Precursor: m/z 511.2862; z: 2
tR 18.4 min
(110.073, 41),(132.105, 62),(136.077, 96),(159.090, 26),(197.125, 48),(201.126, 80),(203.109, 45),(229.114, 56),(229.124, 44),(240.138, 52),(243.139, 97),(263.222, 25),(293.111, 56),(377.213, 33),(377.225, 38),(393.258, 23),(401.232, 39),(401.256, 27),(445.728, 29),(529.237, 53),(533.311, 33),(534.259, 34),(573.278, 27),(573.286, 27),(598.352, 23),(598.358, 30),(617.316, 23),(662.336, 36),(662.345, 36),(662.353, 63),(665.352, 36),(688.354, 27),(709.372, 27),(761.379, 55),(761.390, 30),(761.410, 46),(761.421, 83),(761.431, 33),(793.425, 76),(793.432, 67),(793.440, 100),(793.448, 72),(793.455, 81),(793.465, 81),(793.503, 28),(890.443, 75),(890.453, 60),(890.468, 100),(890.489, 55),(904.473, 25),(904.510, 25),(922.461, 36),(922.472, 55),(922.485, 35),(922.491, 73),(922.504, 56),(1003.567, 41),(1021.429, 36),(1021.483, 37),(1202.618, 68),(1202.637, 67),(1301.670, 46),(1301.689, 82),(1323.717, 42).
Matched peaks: 665.35 y6, 793.45 y7 +K, 922.49 y8 +E, 598.36 b6, 761.42 b7 +Y, 890.47 b8 +E, 534.26 y5-H2O, 904.47 y8-H2O, 201.13 a2, 136.08 Imm-Y
What it could be:
1. VEKLGAYEL: 99%
Modifications: none; Elemental formula: C47H76N10O15; From protein: AT-rich interactive domain-containing protein 5A (ARID5A, Q03989); Precursor neutral mass: 1020.558 Da

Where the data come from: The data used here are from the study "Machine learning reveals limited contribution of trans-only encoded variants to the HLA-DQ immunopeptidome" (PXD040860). Derived from Homo sapiens. Conditions of this sample: run type: fraction series; strain: IHW09084; material: HLA-homozygous B lymphoblastoid cells; medium: RPMI with 15% fetal bovine serum and sodium pyruvate; extract: HLA-DQ-bound peptides (SPVL3 antibody affinity eluate); fraction: RP-HPLC fraction 21. The peptides were analyzed without enzymatic digestion. Acquisition instrument: TripleTOF 5600.